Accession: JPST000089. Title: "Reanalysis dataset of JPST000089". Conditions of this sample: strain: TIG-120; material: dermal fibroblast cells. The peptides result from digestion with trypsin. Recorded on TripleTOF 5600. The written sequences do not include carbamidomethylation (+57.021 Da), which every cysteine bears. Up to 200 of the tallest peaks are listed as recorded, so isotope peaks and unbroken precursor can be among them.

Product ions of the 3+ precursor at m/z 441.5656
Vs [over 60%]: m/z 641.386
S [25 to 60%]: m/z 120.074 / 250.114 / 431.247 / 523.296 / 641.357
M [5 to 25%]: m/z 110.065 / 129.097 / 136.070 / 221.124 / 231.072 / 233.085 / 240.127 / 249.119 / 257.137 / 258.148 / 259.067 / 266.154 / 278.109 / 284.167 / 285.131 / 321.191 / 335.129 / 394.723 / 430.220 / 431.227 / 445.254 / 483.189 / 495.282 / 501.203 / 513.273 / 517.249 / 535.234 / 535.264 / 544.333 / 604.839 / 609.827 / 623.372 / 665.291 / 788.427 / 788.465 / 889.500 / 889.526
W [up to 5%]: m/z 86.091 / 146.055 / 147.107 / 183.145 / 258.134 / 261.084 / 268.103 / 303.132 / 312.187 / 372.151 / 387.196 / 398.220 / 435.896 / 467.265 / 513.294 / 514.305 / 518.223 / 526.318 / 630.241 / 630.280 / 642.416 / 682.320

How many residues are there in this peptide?
Number of residues: 11.

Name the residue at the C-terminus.
That is lysine (K).

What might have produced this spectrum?
* NYGVTFPIFHK (confidence 0.99)

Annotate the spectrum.
b2-17 at 261.084; b2 at 278.109; y2 at 284.167; y5^2+ at 321.191; b3 at 335.129; y6^2+ at 394.723; internal IFH at 398.220; y3 at 431.247; precursor-17^3+ at 435.896; y7^2+ at 445.254; b5-18 at 517.249; b5-17 at 518.223; y9^2+ at 523.296; y4-18 at 526.318; y4 at 544.333; y10^2+ at 604.839; y5 at 641.386; b6-17 at 665.291; b6 at 682.320; y7 at 889.500

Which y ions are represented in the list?
y2, y3, y4, y5, y6, y7, y9 and y10.

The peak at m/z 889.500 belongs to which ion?
That peak, m/z 889.500, is y7: the last 7 residues (TFPIFHK), charge 1+.